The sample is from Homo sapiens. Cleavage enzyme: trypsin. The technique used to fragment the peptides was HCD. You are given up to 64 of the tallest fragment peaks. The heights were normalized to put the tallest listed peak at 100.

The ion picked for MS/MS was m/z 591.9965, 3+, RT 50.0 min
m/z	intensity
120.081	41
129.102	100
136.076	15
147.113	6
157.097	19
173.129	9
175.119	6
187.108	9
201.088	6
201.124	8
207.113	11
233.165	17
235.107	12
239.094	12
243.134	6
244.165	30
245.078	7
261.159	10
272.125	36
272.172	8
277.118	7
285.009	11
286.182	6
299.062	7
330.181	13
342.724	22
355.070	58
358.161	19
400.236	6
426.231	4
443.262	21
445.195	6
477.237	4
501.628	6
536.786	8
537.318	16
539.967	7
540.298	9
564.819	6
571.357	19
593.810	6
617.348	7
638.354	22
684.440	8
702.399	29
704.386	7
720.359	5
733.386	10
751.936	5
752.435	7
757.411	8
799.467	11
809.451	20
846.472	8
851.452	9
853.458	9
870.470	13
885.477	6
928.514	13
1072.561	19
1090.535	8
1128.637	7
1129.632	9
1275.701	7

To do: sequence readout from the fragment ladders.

Precursor: m/z 591.9965; charge: 3+; neutral mass: 1772.968 Da.

From the C-terminus, the y series, with water plus one proton (19.018) as its origin:
y1 147.113: +128.095 = K
y2 244.165: +97.052 = P
y4 443.262: +199.097 = possibly A + Q (order not shown)
y5 571.357: +128.095 = K
y6 684.440: +113.083 = L/I
y7 799.467: +115.027 = D
y8 928.514: +129.047 = E
y10 1128.637: +200.123 = possibly L/I + S, or T + V (order not shown)
y11 1275.701: +147.064 = F
Taking the last y ion from MH+ leaves 498.27 = residues left unassigned

We read the b series from the N-terminus, starting from a proton (1.007):
b? 157.097: +156.090 = possibly R, or G + V (order not shown)
b? 272.125: +115.028 = D
b? 733.386: +461.261 = residues left unassigned
b? 846.472: +113.086 = L/I
b? 1090.535: +244.063 = possibly D + E (order not shown)

Given the precursor mass, the b ion at 272.125 and the y ion at 1275.701 break bonds that are 227.16 apart: possibly A + R, or K + V (order not shown)
Given the precursor mass, the b ion at 733.386 and the y ion at 1128.637 break bonds that are 87.04 apart: S

What the steps support is [156.090 Da]D[227.16 Da]FSLEDLK[199.097 Da]PK; they leave the rest open. L stands for leucine or isoleucine, which have the same mass.

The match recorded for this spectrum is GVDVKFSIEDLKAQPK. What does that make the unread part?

GV weighs 156.090, for the gap of 156.090.
VK weighs 227.163, for the gap of 227.16.
AQ weighs 199.096, for the gap of 199.097.
Peptide mass: 1772.967 Da (calculated).

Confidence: 99%
What each peak is: 147.113 is y1 +K | 244.165 is y2 +P | 443.262 is y4 +AQ | 571.357 is y5 +K | 286.182 is y5 2+ | 684.440 is y6 +L | 342.724 is y6 2+ | 799.467 is y7 +D | 400.236 is y7 2+ | 928.514 is y8 +E | 1128.637 is y10 +SI | 564.819 is y10 2+ | 1275.701 is y11 +F | 638.354 is y11 2+ | 702.399 is y12 2+ +K | 751.936 is y13 2+ +V | 501.628 is y13 3+ | 809.451 is y14 2+ +D | 539.967 is y14 3+ | 157.097 is b2 +GV | 272.125 is b3 +D | 733.386 is b7 | 846.472 is b8 +I | 1090.535 is b10 +ED | 426.231 is y4-NH3 | 593.810 is b11-NH3 2+ | 129.102 is a2 | 173.129 is internal-SI-CO | 201.124 is internal-SI | 207.113 is internal-FS-CO | 235.107 is internal-FS | 243.134 is internal-IE | 245.078 is internal-ED | 358.161 is internal-IED | 445.195 is internal-SIED | 477.237 is internal-FSIE | 120.081 is immonium F | 540.298 is y14 3+ M+1 | 752.435 is y13 2+ M+1 | 1129.632 is y10 M+1